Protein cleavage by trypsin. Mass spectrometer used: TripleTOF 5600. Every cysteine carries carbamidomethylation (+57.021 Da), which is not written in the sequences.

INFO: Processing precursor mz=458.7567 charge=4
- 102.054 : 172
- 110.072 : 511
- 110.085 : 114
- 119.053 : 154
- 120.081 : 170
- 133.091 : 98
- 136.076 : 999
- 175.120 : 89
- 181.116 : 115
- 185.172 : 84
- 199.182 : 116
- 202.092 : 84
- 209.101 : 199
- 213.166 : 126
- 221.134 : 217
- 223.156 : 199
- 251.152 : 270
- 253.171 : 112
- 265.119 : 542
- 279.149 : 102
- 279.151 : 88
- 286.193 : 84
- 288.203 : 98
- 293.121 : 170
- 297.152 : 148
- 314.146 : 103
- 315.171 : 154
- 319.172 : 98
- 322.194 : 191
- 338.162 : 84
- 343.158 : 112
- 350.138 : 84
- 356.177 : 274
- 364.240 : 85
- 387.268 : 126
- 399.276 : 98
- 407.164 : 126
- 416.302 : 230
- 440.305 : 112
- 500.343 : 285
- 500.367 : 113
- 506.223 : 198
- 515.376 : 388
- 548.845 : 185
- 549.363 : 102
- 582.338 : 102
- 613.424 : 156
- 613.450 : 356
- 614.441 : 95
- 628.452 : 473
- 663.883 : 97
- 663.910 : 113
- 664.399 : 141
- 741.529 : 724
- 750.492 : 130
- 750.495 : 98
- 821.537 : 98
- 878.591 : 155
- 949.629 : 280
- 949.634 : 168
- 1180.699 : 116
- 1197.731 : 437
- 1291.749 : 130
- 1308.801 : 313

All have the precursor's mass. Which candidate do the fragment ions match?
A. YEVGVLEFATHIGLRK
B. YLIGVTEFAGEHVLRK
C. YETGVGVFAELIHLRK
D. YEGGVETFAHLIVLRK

D = YEGGVETFAHLIVLRK.

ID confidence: 99%
Fragment ions:
* 416.302 = y3
* 515.376 = y4
* 628.452 = y5
* 741.529 = y6
* 878.591 = y7
* 949.629 = y8
* 548.845 = y9++
* 1197.731 = y10
* 663.910 = y11++
* 350.138 = b3
* 407.164 = b4
* 506.223 = b5
* 399.276 = y3-NH3
* 1180.699 = y10-NH3
* 1308.801 = y11-H2O
* 265.119 = a2
* 209.101 = internal-AH
* 223.156 = internal-HL-CO
* 251.152 = internal-HL
* 102.054 = immonium E
* 110.072 = immonium H
* 120.081 = immonium F
* 136.076 = immonium Y